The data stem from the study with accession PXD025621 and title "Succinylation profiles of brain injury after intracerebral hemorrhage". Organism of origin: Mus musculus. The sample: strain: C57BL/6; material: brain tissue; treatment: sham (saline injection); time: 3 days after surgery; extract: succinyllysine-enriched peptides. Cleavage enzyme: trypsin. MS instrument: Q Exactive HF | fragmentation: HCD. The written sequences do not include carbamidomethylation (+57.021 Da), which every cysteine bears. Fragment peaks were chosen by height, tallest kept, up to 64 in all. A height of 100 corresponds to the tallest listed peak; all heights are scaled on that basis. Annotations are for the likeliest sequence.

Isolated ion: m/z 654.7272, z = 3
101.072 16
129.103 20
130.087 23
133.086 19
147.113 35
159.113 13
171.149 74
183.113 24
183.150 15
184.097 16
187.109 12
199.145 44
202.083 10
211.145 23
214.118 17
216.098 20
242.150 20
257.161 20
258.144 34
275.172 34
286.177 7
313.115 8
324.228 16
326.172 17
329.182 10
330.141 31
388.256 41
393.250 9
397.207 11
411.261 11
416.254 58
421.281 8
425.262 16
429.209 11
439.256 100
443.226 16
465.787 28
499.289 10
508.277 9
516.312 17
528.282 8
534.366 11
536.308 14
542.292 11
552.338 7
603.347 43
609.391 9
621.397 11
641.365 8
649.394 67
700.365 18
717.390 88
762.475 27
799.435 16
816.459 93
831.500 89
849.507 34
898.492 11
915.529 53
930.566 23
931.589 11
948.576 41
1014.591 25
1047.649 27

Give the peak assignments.
147.113	y1
275.172	y2
388.256	y3
516.312	y4
603.347	y5
717.390	y6
816.459	y7
915.529	y8
1014.591	y9
326.172	b2
439.256	b3
536.308	b4
649.394	b5
762.475	b6
849.507	b7
425.262	b7++
948.576	b8
1047.649	b9
129.103	y1-H2O
130.087	y1-NH3
257.161	y2-H2O
258.144	y2-NH3
499.289	y4-NH3
700.365	y6-NH3
799.435	y7-NH3
898.492	y8-NH3
831.500	b7-H2O
416.254	b7-H2O++
930.566	b8-H2O
465.787	b8-H2O++
411.261	a3
621.397	a5
159.113	internal SV-CO
171.149	internal VV-CO
183.150	internal PI-CO
187.109	internal SV
199.145	internal VV
202.083	internal NS
211.145	internal PI
214.118	internal VN
216.098	internal SQ
242.150	internal QL
286.177	internal SVV
324.228	internal IPL
329.182	internal SQL
330.141	internal NSQ
421.281	internal PIPL
429.209	internal VNSQ
443.226	internal NSQL
534.366	internal PIPLL
101.072	immonium Q

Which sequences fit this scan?
K(succ)PIPLLSVVVVNSQLQK
Conf.: confident
Other possibilities: none